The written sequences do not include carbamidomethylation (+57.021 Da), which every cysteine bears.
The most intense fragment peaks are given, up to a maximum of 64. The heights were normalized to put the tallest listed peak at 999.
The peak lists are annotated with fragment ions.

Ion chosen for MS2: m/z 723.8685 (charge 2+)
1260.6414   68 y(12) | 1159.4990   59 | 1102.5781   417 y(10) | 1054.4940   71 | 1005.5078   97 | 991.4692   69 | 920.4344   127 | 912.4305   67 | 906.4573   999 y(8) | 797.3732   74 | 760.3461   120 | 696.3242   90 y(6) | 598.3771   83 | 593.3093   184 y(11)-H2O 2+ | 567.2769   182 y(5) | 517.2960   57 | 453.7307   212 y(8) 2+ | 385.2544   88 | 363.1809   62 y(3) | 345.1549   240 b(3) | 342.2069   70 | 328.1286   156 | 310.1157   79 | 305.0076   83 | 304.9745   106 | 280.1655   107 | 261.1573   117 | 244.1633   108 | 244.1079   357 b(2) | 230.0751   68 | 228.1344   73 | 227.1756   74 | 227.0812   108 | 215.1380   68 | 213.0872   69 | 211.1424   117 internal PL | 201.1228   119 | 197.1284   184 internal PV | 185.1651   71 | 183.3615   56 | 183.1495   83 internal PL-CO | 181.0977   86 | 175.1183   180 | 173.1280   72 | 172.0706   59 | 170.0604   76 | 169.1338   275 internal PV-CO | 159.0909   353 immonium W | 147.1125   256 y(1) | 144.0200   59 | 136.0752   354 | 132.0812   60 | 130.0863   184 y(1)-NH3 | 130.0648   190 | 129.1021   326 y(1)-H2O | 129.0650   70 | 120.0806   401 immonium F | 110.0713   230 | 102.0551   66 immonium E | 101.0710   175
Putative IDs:
#1 WGTPVPLEGFTDK | high
Mods: none
Molecular formula: C68H99N15O20
Theoretical neutral mass: 1445.7191 Da
Precursor error: +2.3 ppm
Matched intensity: 55%
Order not fixed by the main ion series: P4-V5, P6-L7, G9-F10, T11-D12

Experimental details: The peptides result from digestion with trypsin. Which instrument and fragmentation? Q Exactive HF-X and HCD.